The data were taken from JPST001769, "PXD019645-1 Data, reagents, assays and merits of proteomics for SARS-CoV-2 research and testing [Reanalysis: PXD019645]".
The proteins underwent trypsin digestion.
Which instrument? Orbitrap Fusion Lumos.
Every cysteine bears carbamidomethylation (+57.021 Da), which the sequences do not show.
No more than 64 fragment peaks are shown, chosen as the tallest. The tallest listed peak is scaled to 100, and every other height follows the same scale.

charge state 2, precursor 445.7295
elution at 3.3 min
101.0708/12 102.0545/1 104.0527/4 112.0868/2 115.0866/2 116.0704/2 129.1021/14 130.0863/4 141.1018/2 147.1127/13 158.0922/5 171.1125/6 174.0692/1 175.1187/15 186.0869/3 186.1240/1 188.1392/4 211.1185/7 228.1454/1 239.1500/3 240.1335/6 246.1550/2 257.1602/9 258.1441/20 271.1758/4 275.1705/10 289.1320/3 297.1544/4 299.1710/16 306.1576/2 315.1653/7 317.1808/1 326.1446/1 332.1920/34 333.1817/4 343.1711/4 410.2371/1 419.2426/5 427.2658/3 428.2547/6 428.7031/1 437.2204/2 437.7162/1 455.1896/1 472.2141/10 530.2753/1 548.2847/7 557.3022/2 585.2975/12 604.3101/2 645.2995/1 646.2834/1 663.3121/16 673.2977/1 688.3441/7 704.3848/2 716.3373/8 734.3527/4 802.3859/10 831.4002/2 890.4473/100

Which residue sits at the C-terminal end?
R, that is, arginine.

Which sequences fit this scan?
ARDELMR - 0.99

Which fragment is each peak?
immonium E 102.0545
immonium M 104.0527
immonium R-NH3 112.0868
y1-NH3 158.0922
y1 175.1187
b2-NH3 211.1185
b2 228.1454
y2-NH3 289.1320
y2 306.1576
b3-NH3 326.1446
b3 343.1711
y3 419.2426
b4-NH3 455.1896
b4 472.2141
y4-H2O 530.2753
y4 548.2847
a5 557.3022
b5 585.2975
y5-H2O 645.2995
y5-NH3 646.2834
y5 663.3121
a6 688.3441
b6 716.3373
y6-NH3 802.3859
p 890.4473

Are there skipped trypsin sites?
Uncut after R2; total 1.

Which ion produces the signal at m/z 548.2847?
m/z 548.2847 represents y4, namely the last 4 residues (ELMR), charge 1+.

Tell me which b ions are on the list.
b2, b3, b4, b5 and b6.